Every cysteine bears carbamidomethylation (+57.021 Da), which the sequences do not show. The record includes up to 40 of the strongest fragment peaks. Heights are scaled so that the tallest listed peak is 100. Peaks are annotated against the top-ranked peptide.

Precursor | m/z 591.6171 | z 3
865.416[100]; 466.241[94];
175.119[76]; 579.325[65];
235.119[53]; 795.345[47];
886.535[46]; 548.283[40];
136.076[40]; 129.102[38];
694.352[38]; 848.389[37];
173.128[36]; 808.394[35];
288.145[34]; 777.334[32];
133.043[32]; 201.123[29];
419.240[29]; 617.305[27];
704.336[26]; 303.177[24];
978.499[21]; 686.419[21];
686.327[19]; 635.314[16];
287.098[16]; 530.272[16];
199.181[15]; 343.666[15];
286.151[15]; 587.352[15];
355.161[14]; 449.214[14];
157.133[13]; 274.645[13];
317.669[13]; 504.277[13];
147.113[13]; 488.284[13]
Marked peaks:
175.119 y1 +R
303.177 y2 +Q
466.241 y3 +Y
579.325 y4 +I
694.352 y5 +D
808.394 y6 +N
865.416 y7 +G
978.499 y8 +L
235.119 b2 +HP
419.240 b4 +AL
548.283 b5 +E
274.645 b5 2+
635.314 b6 +S
795.345 b7 +C
286.151 y2-NH3
449.214 y3-NH3
848.389 y7-NH3
288.145 b3-H2O
530.272 b5-H2O
617.305 b6-H2O
777.334 b7-H2O
287.098 GND internal
133.043 imm. C(cam)
136.076 imm. Y
Putative IDs: {"HPALESCLGNDIYQR": 0.99}
Modified residues: only the fixed ones; Elemental formula: C75H117N23O25S; Monoisotopic mass: 1771.8312 Da; Mass error: -1.0 ppm; Intensity explained: 73%; Protein match: Cystathionine beta-lyase (metC, B6EKF6); Observed mass: 1771.829 Da; Residues the ladder does not order: H1-P2, A3-L4

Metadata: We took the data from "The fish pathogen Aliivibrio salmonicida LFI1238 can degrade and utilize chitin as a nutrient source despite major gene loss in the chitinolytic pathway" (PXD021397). In terms of species, the sample is from Aliivibrio salmonicida LFI1238. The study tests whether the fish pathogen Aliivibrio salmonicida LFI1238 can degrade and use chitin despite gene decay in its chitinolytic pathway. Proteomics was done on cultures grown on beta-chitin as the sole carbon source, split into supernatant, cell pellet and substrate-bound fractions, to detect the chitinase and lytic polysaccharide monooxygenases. Cultures in minimal medium with 1% beta-chitin harvested at mid-exponential phase; supernatant, pellet and chitin-bound fractions; BugBuster lysis, TCA precipitation, short SDS-gel cleanup, in-gel trypsin digestion, C18 ZipTip; label-free LC-MS/MS on Q Exactive. Sample conditions: strain: LFI1238; medium: minimal medium with 1% beta-chitin as sole carbon source; time: mid-exponential phase. The proteins were cleaved with trypsin. MS/MS on Q Exactive, fragmentation by HCD.